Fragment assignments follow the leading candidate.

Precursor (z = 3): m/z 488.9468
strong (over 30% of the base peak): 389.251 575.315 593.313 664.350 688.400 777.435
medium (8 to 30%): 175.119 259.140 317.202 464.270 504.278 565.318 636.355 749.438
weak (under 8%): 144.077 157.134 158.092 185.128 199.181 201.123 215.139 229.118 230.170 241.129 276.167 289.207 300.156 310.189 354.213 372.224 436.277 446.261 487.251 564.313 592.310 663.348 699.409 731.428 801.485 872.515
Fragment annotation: internal AL-CO = 157.134, y(1)-NH3 = 158.092, y(1) = 175.119, internal AL = 185.128, internal DL-CO = 201.123, internal LT = 215.139, internal DL = 229.118, whole tag = 230.170, y(2)-NH3 = 259.140, y(2) = 276.167, a(1) = 289.207, internal LAD = 300.156, b(1) = 317.202, y(3)-NH3 = 372.224, y(3) = 389.251, a(2) = 436.277, b(2)-H2O = 446.261, b(2) = 464.270, y(4)-NH3 = 487.251, y(4) = 504.278, a(3) = 565.318, y(5) = 575.315, b(3) = 593.313, a(4) = 636.355, b(4) = 664.350, y(6) = 688.400, a(5) = 749.438, b(5) = 777.435, y(7) = 801.485, y(8) = 872.515
Best match: (tmt)-SFEALLADLTR [99%]
Error: -0.1 ppm
Intensity explained: 96%
Protein: Serine/threonine-protein kinase DCLK1 (DCLK1, O15075)
Organism: Homo sapiens
Measured neutral mass: 1463.819 Da

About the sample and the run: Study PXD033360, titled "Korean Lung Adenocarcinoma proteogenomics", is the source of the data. The sample derives from Homo sapiens. The sample: material: lung tissue; clinical group: never-smoker lung adenocarcinoma without EGFR or ALK alteration; extract: tryptic peptides, high-pH reversed-phase fraction, global proteome; fraction: 16. The proteins had been digested by trypsin. Mass spectrometer: Q Exactive. Fragmentation method: HCD.